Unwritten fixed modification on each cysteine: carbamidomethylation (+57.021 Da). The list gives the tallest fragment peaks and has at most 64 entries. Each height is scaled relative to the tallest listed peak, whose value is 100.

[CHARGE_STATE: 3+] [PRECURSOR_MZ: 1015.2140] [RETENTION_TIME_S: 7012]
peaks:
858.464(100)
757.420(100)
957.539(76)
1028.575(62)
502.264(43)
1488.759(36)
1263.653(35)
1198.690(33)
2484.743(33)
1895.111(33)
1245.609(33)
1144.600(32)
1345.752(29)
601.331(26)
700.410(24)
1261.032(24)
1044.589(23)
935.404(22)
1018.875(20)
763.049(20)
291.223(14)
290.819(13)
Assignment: QAGIALAGGHSIDAPEPIFGLAVTGVVPTER (prob. 90%)
Calculated mass: 3042.6138 Da
Matched intensity: 72%
Residues whose order the peaks leave open: Q1-E16, P17-I18, G20-L21, P28-R31
Fragment annotation:
| m/z | ion |
|---|---|
| 502.264 | y4 |
| 601.331 | y5 |
| 700.410 | y6 |
| 757.420 | y7 |
| 858.464 | y8 |
| 957.539 | y9 |
| 1028.575 | y10 |
| 1144.600 | y22-17^2+ |
| 1198.690 | y12 |
| 1245.609 | b14-17 |
| 1345.752 | y13 |
| 1488.759 | b16 |

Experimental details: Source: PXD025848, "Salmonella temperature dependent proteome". Sample species: Salmonella enterica subsp. enterica serovar Typhimurium str. 14028S. The study examines how Salmonella Typhimurium adapts its proteome to growth outside the host, combining nutrient-rich (LB) or minimal (PCN) medium with growth temperatures from 8 °C to 37 °C. Whole-cell lysates of wild-type cultures at late-log phase were analysed by label-free quantification, with three biological replicates per condition. Each lower temperature was compared with 37 °C in the same medium. Recorded for this sample: strain: 14028s (NCTC 12023); genotype: wild type; material: whole cell lysate; treatment: growth temperature 20 °C; medium: LB medium. The proteins were cleaved with trypsin. For these measurements the instrument was Q Exactive.